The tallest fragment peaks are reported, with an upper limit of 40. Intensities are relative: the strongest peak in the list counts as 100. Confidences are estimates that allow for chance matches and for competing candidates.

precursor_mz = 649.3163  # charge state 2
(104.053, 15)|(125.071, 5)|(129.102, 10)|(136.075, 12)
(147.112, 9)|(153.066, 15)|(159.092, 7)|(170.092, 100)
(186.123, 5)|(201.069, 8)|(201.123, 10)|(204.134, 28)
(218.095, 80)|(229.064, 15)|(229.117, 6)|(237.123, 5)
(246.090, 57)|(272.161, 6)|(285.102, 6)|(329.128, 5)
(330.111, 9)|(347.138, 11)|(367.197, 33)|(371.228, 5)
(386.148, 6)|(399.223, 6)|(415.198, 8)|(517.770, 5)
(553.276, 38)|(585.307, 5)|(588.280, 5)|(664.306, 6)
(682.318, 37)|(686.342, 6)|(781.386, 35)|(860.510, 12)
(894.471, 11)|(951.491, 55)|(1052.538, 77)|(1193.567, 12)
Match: NMTGLVEWYGK (99%)
Modifications: none; Molecular formula: C59H88N14O17S; Calculated monoisotopic mass: 1296.6173 Da; Intensity explained: 77%; Bonds covered: 9 of 10; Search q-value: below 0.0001; Source protein: Sucrose synthase (MARPO_0122s0057, A0A2R6W9W3); Residues: 581-591; Taxon: Marchantia polymorpha; Neutral mass: 1296.618 Da
Ions assigned: 104.053 M immonium | 129.102 y1-H2O | 136.075 Y immonium | 147.112 y1 | 159.092 W immonium | 186.123 y2-H2O | 201.123 internal VE-CO | 204.134 y2 | 218.095 a2 | 229.064 b2-NH3 | 229.117 internal VE | 246.090 b2 | 272.161 internal TGL | 329.128 b3-H2O | 330.111 b3-NH3 | 347.138 b3 | 367.197 y3 | 371.228 internal TGLV | 386.148 b4-H2O | 399.223 internal GLVE | 415.198 internal VEW | 517.770 y9-H2O(2+) | 553.276 y4 | 664.306 y5-H2O | 682.318 y5 | 781.386 y6 | 894.471 y7 | 951.491 y8 | 1052.538 y9

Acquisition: The sample was obtained from Marchantia polymorpha. The sample: run type: fraction series; material: thallus with rhizoids; pooled conditions: Tak-1, Tak-2, Mpfer-1, Mpmri-1; extract: strong cation exchange fractionation; fraction: SCX fraction 8. The proteins had been digested by trypsin. The spectra come from Q Exactive Plus, and fragmentation was by HCD.